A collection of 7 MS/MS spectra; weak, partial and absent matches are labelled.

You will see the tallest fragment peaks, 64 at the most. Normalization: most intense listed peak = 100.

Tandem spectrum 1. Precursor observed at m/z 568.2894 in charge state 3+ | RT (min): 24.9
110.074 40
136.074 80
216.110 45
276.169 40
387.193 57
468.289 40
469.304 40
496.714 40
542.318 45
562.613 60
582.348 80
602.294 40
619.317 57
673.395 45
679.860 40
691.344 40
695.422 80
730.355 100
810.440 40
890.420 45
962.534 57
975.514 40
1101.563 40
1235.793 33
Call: TRESQQYDLNALHK (confidence 0.90)
Precursor mass error: +1.7 ppm
Explained intensity: 44%
Protein match: Semenogelin-2 (SEMG2, P0C7A5)
Protein positions: 79-92
Observed mass: 1701.846 Da
Stretches of unproven order: T1-E3, S4-Q5, L9-N10, A11-K14
Fragment matches: 136.074 is immonium Y; 387.193 is b3; 468.289 is y4; 562.613 is prec-NH3+++; 602.294 is b5; 695.422 is y6; 730.355 is b6; 810.440 is y7; 1101.563 is y9

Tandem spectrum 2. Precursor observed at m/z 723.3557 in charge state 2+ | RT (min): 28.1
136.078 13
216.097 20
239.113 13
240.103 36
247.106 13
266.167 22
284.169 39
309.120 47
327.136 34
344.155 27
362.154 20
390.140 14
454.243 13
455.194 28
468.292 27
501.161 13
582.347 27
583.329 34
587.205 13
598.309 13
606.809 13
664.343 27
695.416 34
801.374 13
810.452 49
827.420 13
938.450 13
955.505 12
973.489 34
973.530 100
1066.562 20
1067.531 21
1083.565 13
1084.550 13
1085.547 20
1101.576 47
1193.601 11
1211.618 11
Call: ESQQYDLNALHK (confidence 0.90)
Precursor mass error: +1.5 ppm
Explained intensity: 39%
Protein match: Semenogelin-2 (SEMG2, P0C7A5)
Protein positions: 81-92
Observed mass: 1444.697 Da
Stretches of unproven order: E1-Q3, Q4-Y5, L7-N8, A9-L10, H11-K12
Fragment matches: 136.078 is immonium Y; 284.169 is y2; 327.136 is b3-H2O; 344.155 is int SQQ; 455.194 is b4-H2O; 468.292 is y4; 606.809 is y10-NH3++; 695.416 is y6; 810.452 is y7; 955.505 is y8-H2O; 1083.565 is y9-H2O; 1084.550 is y9-NH3; 1101.576 is y9; 1211.618 is y10-H2O

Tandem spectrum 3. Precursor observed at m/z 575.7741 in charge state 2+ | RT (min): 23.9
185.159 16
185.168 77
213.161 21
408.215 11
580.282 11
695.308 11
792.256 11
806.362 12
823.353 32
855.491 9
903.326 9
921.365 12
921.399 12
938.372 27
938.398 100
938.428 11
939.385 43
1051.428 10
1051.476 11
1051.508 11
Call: VIDQDGDNFK (confidence 0.99)
Precursor mass error: +3.0 ppm
Explained intensity: 44%
Observed mass: 1149.534 Da
Stretches of unproven order: G6-K10
Fragment matches: 185.168 is a2; 213.161 is b2; 580.282 is y5; 695.308 is y6; 823.353 is y7; 921.365 is y8-NH3; 938.372 is y8; 1051.476 is y9

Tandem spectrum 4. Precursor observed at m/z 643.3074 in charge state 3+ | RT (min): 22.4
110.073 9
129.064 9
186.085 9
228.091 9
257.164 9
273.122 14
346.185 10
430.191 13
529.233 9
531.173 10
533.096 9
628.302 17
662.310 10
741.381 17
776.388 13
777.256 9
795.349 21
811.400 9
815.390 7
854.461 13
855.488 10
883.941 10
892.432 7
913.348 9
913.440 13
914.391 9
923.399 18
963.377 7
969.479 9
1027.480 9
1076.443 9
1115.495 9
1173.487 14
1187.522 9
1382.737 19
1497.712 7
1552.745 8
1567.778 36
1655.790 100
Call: SGQSADREQDLLSHEQK (confidence 0.90)
Precursor mass error: -1.4 ppm
Explained intensity: 42%
Protein match: Semenogelin-2 (SEMG2, P0C7A5)
Protein positions: 526-542
Observed mass: 1926.900 Da
Stretches of unproven order: S1-G2, S4-A5, D6-Q9, S13-K17
Fragment matches: 110.073 is immonium H; 273.122 is b3; 529.233 is int DREQ; 628.302 is y5; 741.381 is y6; 776.388 is y13-NH3++; 854.461 is y7; 892.432 is y15++; 969.479 is y8; 1187.522 is b11; 1497.712 is y12; 1655.790 is y14

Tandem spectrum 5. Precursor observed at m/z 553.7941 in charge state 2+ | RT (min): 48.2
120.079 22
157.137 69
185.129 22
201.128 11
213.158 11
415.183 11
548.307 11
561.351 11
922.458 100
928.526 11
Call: ALDDMISTLK (confidence 0.65)
Observed mass: 1105.574 Da
Fragment matches: 185.129 is b2; 415.183 is b4; 561.351 is y5; 922.458 is y8

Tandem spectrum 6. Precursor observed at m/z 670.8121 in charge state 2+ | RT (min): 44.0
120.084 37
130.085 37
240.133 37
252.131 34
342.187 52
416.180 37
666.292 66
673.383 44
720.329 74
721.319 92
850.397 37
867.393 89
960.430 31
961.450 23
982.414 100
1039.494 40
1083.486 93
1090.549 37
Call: GTVTDFPGFDER (confidence 0.90)
Precursor mass error: +3.9 ppm
Explained intensity: 41%
Observed mass: 1339.610 Da
Stretches of unproven order: G1-V3, P7-R12
Fragment matches: 240.133 is b3-H2O; 720.329 is y6; 867.393 is y7; 982.414 is y8; 1083.486 is y9

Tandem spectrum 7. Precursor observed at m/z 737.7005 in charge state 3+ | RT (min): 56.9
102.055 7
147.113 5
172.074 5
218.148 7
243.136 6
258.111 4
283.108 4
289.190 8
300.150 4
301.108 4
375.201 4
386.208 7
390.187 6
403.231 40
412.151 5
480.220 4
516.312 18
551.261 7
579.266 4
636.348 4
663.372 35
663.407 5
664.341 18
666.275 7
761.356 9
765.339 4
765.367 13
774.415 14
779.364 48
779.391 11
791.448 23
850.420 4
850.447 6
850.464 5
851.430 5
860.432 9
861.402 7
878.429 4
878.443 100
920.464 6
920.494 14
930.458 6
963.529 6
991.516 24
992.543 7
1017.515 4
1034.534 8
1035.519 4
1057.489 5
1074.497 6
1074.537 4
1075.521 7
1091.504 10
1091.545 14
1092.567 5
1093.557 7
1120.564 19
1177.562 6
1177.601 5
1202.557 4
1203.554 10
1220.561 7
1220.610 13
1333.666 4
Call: LGEHNIDVLEGNEQFINAAK (confidence 0.90)
Precursor mass error: -7.7 ppm
Explained intensity: 78%
Observed mass: 2210.080 Da
Stretches of unproven order: L1-E3, H4-N5
Fragment matches: 102.055 is immonium E; 147.113 is y1; 218.148 is y2; 243.136 is int LE; 258.111 is int EQ; 289.190 is y3; 300.150 is b3; 375.201 is int FIN; 386.208 is y4-NH3; 390.187 is b7++; 403.231 is y4; 480.220 is int HNID; 516.312 is y5; 551.261 is b5; 636.348 is a6; 663.372 is y6; 664.341 is b6; 761.356 is b7-H2O; 774.415 is y7-NH3; 779.364 is b7; 791.448 is y7; 850.447 is a8; 860.432 is b8-H2O; 861.402 is b8-NH3; 878.443 is b8; 920.494 is y8; 963.529 is a9; 991.516 is b9; 1017.515 is y9-NH3; 1034.534 is y9; 1074.537 is y10-NH3; 1091.545 is y10; 1092.567 is a10; 1120.564 is b10; 1177.601 is b11; 1202.557 is y11-H2O; 1203.554 is y11-NH3; 1220.610 is y11; 1333.666 is y12

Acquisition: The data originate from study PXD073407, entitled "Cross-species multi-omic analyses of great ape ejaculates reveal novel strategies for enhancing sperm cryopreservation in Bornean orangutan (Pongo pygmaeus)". Species listed for the study: Pan troglodytes and Pongo pygmaeus. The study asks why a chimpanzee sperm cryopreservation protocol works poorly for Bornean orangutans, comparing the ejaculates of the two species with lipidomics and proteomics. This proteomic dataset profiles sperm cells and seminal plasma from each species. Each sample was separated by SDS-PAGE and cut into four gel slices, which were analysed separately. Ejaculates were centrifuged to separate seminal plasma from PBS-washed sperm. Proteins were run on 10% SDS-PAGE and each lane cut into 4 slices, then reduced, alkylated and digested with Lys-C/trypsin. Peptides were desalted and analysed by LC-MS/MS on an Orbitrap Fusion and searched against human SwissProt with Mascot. Enzymatic digestion was performed using trypsin. Instrument: Orbitrap Fusion.